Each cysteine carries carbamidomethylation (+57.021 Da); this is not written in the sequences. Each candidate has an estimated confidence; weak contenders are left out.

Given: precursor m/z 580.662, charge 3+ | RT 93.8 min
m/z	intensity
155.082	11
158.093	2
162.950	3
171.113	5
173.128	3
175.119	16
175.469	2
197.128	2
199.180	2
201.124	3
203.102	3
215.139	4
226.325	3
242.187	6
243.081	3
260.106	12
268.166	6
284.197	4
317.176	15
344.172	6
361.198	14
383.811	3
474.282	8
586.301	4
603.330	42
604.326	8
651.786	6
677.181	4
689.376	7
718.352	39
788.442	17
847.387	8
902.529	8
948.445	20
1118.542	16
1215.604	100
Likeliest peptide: LGIIKPGLTEDELWR
Estimated probability: 0.99
Modifications: none
Formula: C80H130N20O23
Calculated monoisotopic mass: 1738.9618 Da
Intensity explained: 75%
Bonds covered: 11 of 14
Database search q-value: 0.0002
Fragment matches:
155.082	11	internal PG
158.093	2	y1-NH3+
162.950	3	unknown
171.113	5	b2+
173.128	3	unknown
175.119	16	y1+
175.469	2	unknown
197.128	2	internal LT-H2O
199.180	2	unknown
201.124	3	unknown
203.102	3	unknown
215.139	4	internal LT
226.325	3	unknown
242.187	6	internal IK
243.081	3	unknown
260.106	12	unknown
268.166	6	internal PGL
284.197	4	b3+
317.176	15	unknown
344.172	6	y2-NH3+
361.198	14	y2+
383.811	3	unknown
474.282	8	y3+
586.301	4	y4-NH3+
603.330	42	y4+
604.326	8	unknown
651.786	6	unknown
677.181	4	unknown
689.376	7	unknown
718.352	39	y5+
788.442	17	unknown
847.387	8	y6+
902.529	8	unknown
948.445	20	y7+
1118.542	16	y9+
1215.604	100	y10+

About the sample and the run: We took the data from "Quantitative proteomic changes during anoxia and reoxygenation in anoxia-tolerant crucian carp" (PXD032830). The study asks how the proteome of the anoxia-tolerant crucian carp responds to anoxia and reoxygenation. Brain, heart and liver from fish kept in normoxia, five days of anoxia, or five days of anoxia plus one day of reoxygenation (six fish per group) were analysed by label-free proteomics. Tissue lysis, acetone precipitation, reduction and alkylation, trypsin digestion, ZipTip C18 cleanup; nano-LC on a 50 cm PepMap C18 column with a Q Exactive, data-dependent top-10 HCD, label-free quantification. Sample conditions: organism: Carassius carassius. Digestion enzyme: trypsin. The peptides were measured on Q Exactive.